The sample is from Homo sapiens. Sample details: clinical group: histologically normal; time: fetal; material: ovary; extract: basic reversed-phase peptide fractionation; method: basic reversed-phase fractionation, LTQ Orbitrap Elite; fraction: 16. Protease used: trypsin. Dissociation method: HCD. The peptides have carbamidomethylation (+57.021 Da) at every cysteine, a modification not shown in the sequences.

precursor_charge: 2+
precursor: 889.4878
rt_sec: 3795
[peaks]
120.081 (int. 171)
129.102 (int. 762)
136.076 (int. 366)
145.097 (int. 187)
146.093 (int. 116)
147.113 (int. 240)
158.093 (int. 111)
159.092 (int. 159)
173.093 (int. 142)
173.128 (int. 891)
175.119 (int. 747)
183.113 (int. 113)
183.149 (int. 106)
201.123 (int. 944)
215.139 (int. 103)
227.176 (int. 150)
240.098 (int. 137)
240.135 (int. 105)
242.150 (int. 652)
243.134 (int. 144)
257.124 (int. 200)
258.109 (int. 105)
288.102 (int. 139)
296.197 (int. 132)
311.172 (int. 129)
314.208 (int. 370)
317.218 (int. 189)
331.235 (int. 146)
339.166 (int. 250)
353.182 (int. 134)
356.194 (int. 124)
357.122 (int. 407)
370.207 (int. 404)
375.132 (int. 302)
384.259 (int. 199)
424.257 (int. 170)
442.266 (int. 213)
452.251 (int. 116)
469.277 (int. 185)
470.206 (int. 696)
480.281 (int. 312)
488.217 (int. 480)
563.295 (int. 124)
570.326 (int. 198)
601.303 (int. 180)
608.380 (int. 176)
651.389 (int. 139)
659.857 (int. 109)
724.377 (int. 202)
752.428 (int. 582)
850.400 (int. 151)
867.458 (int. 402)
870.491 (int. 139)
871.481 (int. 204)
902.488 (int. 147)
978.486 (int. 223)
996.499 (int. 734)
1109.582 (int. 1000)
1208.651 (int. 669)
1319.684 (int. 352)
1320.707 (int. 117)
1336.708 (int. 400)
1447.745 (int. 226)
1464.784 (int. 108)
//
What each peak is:
y10	1109.582
b2	201.123
a2	173.128
y1-H2O	129.102
y9	996.499
y11	1208.651
int LQ	242.150
y7	752.428
int LQQ	370.207
y8	867.458
y12	1336.708
b3	314.208
Imm-Y	136.076
y12-NH3	1319.684
y4	480.281
y1	147.113
y13-NH3	1447.745
y9-H2O	978.486
b4	442.266
y13-NH3^2+	724.377
int QQ	257.124
b5	570.326
y3	317.218
int VLQQ	469.277
y5	608.380
b4-H2O	424.257
int IE	243.134
b3-H2O	296.197
int QQV	356.194
b2-H2O	183.113
y12-H2O^2+	659.857
int IE-CO	215.139
Potential peptides:
1. TVLQQVIEDGSKYGLK (prob. 99%)
Chemical formula: C79H132N20O26 | Calculated monoisotopic mass: 1776.9622 Da | Backbone bonds with an ion: 12 of 15 | Organism: Homo sapiens | Precursor neutral mass: 1776.961 Da